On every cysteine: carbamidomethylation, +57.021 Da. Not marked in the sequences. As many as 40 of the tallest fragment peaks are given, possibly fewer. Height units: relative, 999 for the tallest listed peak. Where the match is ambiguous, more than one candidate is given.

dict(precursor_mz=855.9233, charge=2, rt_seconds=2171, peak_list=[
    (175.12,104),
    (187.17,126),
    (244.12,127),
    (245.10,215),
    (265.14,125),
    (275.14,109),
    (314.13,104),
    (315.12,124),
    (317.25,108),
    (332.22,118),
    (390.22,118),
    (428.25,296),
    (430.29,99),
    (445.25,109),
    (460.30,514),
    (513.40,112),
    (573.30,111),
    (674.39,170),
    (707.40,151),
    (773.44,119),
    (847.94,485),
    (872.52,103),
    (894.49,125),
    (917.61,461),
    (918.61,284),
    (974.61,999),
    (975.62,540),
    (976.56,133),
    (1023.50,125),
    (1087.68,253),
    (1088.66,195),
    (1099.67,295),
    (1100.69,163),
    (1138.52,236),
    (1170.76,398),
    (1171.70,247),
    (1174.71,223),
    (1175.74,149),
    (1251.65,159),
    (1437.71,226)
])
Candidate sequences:
1) EYDESLGPINYLAAR | 0.99
Theoretical neutral mass: 1709.8261 Da
Precursor error: +3.5 ppm
Share of listed intensity explained: 47%
Bonds covered: 8 of 14
Order taken from the database: E1-E4, P8-I9, N10-Y11
Assigned peaks: 175.12 y1+, 265.14 a2+, 275.14 b2-H2O+, 317.25 y3+, 390.22 b3-H2O+, 430.29 y4+, 707.40 y6+, 917.61 y8+, 918.61 y8+ isotope, 974.61 y9+, 975.62 y9+ isotope, 1087.68 y10+, 1088.66 y10+ isotope, 1174.71 y11+, 1175.74 y11+ isotope, 1437.71 a13+

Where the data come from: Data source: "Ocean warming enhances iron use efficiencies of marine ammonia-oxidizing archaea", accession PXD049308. organism=Nitrosopumilus maritimus SCM1. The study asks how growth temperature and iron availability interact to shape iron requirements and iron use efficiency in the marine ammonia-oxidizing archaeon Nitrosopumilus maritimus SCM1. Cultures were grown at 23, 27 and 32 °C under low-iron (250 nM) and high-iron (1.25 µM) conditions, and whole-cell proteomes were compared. Enzymatic digestion was performed using trypsin. Instrument: Orbitrap Fusion. The fragment scans are low resolution (about ±0.5 m/z).